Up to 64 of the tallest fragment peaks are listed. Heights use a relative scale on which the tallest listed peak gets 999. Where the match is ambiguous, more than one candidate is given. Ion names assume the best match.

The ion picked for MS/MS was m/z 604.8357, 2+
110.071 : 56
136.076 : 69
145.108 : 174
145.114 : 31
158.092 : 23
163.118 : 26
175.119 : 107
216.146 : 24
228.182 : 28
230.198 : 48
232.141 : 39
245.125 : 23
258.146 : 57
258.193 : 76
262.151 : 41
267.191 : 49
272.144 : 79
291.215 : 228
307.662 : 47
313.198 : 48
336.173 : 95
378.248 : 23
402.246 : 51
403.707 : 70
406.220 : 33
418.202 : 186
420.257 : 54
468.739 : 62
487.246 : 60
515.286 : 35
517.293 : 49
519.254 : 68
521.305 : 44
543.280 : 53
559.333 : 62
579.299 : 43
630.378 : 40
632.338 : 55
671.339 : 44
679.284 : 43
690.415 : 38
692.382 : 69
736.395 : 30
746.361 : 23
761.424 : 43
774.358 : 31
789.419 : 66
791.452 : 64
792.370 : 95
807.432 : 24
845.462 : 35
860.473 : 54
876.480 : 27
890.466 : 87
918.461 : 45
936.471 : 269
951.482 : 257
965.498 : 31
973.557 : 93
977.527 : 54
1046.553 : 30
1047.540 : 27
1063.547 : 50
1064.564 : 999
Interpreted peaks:
  175.119 y1
  262.151 y2
  690.415 y6
  876.480 y8
  977.527 y9
  232.141 b1
  519.254 b4
  632.338 b5
  158.092 y1-NH3
  245.125 y2-NH3
  145.108 tag ion
Call: [iTRAQ4plex]-STGELLTTSR 90%
PTMs: an iTRAQ 4-plex tag on the N-terminus; Elemental formula: C47[13C]3H89N14[15N]O19; Error: +3.2 ppm; Intensity explained: 13%; Source protein: Evolutionarily conserved signaling intermediate in Toll pathway, mitochondrial (Ecsit, Q9QZH6); Location: 396-405; Neutral mass: 1207.657 Da

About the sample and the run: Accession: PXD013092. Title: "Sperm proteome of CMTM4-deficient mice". The biological material was derived from Mus musculus. Experimental condition: material: sperm; itraq mix: Cmtm4 knockout and wild type. The digest was prepared with trypsin. Measured on Q Exactive.